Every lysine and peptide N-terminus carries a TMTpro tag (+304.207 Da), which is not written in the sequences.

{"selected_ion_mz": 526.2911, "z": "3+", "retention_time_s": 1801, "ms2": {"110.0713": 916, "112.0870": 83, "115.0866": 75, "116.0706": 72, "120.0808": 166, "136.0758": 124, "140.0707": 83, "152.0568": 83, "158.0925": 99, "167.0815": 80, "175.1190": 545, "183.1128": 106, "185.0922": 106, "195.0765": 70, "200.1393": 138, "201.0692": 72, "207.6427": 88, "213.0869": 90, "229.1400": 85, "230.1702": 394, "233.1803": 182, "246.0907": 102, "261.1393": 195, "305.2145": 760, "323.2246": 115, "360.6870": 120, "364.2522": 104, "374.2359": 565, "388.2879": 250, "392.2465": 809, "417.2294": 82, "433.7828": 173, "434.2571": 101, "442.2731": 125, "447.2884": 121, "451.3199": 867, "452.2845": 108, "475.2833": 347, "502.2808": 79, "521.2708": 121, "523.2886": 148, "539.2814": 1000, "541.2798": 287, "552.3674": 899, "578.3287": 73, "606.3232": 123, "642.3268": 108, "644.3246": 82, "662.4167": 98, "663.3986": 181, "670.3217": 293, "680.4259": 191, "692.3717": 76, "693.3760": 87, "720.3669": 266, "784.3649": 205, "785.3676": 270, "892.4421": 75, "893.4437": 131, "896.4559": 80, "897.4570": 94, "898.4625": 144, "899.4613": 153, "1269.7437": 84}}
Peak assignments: 451.3199: y1 +K, 552.3674: y2 +T, 680.4259: y3 +Q, 392.2465: b1 +S, 539.2814: b2 +M[+15.9949], 670.3217: b3 +M, 784.3649: b4 +N, 897.4570: b5 +L, 662.4167: y3-H2O, 663.3986: y3-NH3, 475.2833: b2-CH4SO, 521.2708: b2-H2O, 606.3232: b3-CH4SO, 720.3669: b4-CH4SO, 364.2522: a1, 642.3268: a3, 305.2145: tag ion
Suggested sequence: SM[+15.9949]MNLQTK [95%]
Modifications: oxidation on M2 | Precursor error: -6.0 ppm | Explained intensity: 46% | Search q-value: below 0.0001 | Organism: Homo sapiens | Precursor neutral mass: 1575.851 Da | Order not shown by the fragments: none

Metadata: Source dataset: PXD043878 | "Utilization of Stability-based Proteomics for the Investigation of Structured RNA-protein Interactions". Taxonomy: Homo sapiens. The digest was prepared with trypsin. Which instrument and fragmentation? Orbitrap Exploris 480 and HCD.